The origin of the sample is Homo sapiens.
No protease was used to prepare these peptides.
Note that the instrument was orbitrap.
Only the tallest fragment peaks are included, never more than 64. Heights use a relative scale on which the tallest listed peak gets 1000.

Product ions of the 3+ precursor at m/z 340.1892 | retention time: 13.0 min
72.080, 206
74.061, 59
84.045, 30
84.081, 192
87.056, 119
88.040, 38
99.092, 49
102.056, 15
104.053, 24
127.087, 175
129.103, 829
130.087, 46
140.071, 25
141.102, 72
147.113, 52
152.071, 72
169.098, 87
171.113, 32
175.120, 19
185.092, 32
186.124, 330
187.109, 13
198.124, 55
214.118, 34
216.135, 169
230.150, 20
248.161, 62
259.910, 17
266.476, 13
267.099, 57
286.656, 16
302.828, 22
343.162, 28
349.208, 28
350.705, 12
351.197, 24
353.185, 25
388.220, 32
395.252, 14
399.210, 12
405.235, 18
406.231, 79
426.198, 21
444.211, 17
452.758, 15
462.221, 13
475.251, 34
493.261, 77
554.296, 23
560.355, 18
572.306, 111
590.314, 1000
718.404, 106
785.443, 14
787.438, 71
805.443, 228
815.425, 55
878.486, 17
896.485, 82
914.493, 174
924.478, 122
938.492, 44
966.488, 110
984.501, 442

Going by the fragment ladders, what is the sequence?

For precursor m/z 340.1892 and charge 3+: neutral mass 1017.546 Da.

y series read C-terminus first; origin at water plus a proton (19.018):
y1 147.113: +128.095 = K
y2 248.161: +101.048 = T
y3 349.208: +101.047 = T
y4 406.231: +57.023 = G
y5 493.261: +87.030 = S
y6 590.314: +97.053 = P
y7 718.404: +128.090 = K
y8 805.443: +87.039 = S
MH+ exceeds the last y ion by 213.11, corresponding to a gap, perhaps G + R, or N + V

These singly charged ions give only part of the sequence: [213.11]SKPSGTTK.

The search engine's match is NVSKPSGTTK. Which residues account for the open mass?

NV accounts for the 213.11 gap (calc. 213.111).
Total: 1017.545 Da calculated, 1017.546 Da from the precursor.

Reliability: 0.99
Explained peaks: y6 590.314, y1-H2O 129.103, a2 186.124, y8 805.443, V immonium 72.080, K-NH3 immonium 84.081, internal SK 216.135, a1 87.056, y6-H2O 572.306, y7 718.404, internal VS-H2O 169.098, y4 406.231, y5 493.261, y8-H2O 787.438, y2 248.161, y1^2 74.061, internal SK-H2O 198.124, y1 147.113, y1-NH3 130.087, y5-H2O 475.251, b2 214.118, y4-H2O 388.220, internal PS 185.092, y3 349.208, internal PSGT 343.162, y7-NH3^2 351.197, y2-H2O 230.150, internal PSGTT 444.211, y6-H2O^2 286.656, y9^2 452.758, internal VS 187.109, y7-H2O^2 350.705